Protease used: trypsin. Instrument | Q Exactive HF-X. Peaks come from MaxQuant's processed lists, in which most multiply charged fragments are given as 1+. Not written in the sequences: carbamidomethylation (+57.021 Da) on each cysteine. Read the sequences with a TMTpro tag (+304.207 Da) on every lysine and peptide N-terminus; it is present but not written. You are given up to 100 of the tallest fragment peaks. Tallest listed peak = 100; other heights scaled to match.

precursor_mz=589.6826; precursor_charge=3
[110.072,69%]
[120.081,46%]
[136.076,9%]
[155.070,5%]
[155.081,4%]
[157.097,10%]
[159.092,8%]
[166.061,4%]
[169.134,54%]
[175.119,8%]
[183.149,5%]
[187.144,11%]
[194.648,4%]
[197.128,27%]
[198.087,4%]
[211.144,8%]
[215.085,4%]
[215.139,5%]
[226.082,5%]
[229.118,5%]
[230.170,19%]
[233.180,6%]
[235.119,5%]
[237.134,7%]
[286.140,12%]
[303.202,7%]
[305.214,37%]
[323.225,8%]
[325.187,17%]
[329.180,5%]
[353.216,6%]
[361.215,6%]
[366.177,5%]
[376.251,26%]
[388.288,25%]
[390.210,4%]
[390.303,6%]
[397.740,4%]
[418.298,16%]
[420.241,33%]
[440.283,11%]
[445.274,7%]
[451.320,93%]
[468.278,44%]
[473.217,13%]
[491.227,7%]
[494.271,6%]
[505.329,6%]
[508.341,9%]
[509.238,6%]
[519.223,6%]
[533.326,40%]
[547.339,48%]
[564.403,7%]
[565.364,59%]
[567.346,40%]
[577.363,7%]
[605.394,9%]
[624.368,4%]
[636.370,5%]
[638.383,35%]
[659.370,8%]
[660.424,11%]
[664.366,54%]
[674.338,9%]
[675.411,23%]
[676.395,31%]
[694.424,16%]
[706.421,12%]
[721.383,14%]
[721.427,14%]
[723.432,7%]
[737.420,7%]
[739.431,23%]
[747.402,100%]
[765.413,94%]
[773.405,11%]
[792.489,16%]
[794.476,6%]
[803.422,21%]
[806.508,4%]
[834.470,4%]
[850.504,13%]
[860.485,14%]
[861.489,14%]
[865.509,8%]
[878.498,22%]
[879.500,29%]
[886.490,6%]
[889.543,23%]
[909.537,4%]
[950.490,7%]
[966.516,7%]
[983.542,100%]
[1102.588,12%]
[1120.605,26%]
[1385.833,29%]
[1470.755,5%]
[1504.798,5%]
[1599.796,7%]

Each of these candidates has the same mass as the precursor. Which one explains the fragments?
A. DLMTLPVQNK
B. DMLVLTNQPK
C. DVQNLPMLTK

A (DLMTLPVQNK).

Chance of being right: 99%
Peaks accounted for: 451.320 = y1 | 565.364 = y2 | 792.489 = y4 | 889.543 = y5 | 445.274 = y5++ | 420.241 = b1 | 533.326 = b2 | 664.366 = b3 | 765.413 = b4 | 878.498 = b5 | 675.411 = y3-H2O | 676.395 = y3-NH3 | 747.402 = b4-H2O | 860.485 = b5-H2O | 505.329 = a2 | 636.370 = a3 | 737.420 = a4 | 850.504 = a5 | 325.187 = internal PVQ | 305.214 = whole tag | 861.489 = b5-H2O isotope